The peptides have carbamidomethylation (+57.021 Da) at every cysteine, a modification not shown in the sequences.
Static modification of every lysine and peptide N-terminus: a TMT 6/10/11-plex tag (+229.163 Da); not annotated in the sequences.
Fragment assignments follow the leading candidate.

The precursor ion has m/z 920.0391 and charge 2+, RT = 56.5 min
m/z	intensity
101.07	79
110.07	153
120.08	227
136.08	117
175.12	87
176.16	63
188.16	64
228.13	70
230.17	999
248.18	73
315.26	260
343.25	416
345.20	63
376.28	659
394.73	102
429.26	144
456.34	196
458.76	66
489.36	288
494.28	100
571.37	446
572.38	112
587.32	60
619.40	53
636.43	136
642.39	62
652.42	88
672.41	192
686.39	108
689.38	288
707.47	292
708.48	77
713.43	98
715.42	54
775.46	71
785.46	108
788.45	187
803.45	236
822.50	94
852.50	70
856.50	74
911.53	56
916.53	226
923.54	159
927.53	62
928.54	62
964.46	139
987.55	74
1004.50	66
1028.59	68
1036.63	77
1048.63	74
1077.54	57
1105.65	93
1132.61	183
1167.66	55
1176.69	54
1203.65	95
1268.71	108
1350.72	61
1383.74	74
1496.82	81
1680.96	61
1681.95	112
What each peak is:
mz,ion
376.28,y1 +K
489.36,y2 +L
636.43,y3 +F
707.47,y4 +A
822.50,y5 +D
923.54,y6 +T
1036.63,y7 +I
1167.66,y8 +M
1268.71,y9 +T
1383.74,y10 +D
1496.82,y11 +I
343.25,b1 +I
456.34,b2 +I
571.37,b3 +D
672.41,b4 +T
803.45,b5 +M
1132.61,b8 +ITD
1203.65,b9 +A
1350.72,b10 +F
619.40,y3-NH3
315.26,a1
775.46,a5
911.53,prec-NH3++
120.08,F immonium
230.17,intact tag
Hits:
1. IIDTMITDAFLK [secure, 99%]
Precursor error: +0.4 ppm
Share of listed intensity explained: 60%
Bond coverage: 11 of 11
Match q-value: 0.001
Organism: Homo sapiens

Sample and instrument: Biological source: Homo sapiens. Synovial tissue lysed in SDT buffer (SDS, Tris, DTT), trypsin digestion, TMT labelling, high pH reversed-phase fractionation into fractions, LC-MS/MS on Q Exactive. The sample: run type: fraction series; material: synovial tissue; mixed groups: rheumatoid arthritis pools and osteoarthritis pools; extract: high pH reversed-phase peptide fraction. Enzymatic digestion was performed using trypsin. The spectra come from Q Exactive, and fragmentation was by HCD.